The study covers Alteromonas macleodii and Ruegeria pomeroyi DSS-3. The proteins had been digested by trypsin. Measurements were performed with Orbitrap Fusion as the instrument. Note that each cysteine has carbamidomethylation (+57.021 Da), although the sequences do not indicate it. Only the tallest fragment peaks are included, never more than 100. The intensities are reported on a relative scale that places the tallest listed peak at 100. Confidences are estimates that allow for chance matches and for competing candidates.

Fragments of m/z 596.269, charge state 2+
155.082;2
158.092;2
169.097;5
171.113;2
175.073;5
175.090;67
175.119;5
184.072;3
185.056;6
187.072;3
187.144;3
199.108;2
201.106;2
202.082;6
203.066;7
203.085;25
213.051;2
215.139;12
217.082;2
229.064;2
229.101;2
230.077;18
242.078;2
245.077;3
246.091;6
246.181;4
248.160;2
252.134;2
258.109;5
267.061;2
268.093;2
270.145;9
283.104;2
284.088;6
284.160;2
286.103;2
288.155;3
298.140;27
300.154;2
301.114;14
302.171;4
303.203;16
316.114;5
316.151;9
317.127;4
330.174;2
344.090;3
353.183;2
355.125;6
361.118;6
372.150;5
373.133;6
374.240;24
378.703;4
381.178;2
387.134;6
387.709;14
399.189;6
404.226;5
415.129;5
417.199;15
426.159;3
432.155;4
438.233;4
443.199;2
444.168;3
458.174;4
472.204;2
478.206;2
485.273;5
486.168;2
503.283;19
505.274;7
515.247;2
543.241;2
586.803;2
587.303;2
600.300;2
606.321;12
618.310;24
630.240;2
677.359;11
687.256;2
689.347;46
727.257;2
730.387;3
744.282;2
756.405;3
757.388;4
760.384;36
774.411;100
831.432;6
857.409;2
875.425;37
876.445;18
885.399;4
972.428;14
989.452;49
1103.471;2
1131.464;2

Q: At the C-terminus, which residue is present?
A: Lysine, written K.

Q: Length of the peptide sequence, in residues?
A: Residue count: 12.

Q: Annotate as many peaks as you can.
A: 246.181 (y2), 303.203 (y3), 374.240 (y4), 503.283 (y5), 618.310 (y6), 689.347 (y7), 760.384 (y8), 989.452 (y10), 203.085 (b2), 317.127 (b3), 432.155 (b4), 485.273 (y5-H2O), 600.300 (y6-H2O), 972.428 (y10-NH3), 1103.471 (y11-NH3), 415.129 (b4-NH3), 486.168 (b5-NH3), 175.090 (a2), 187.072 (internal DA), 202.082 (internal ND-CO), 217.082 (internal DE-CO), 230.077 (internal ND), 245.077 (internal DE), 246.091 (internal MN), 258.109 (internal DAA), 301.114 (internal NDA), 316.114 (internal ADE), 361.118 (internal MND), 372.150 (internal NDAA), 373.133 (internal DAAD)

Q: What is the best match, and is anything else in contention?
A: AMNDAADEAGVK - confident
Probably mixed in: DSITPATTGATR (2+, m/z 595.80): 175.119 (y1), 203.066 (b2), 316.151 (b3), 404.226 (y4), 417.199 (b4), 505.274 (y5), 606.321 (y6), 677.359 (y7), 774.411 (y8)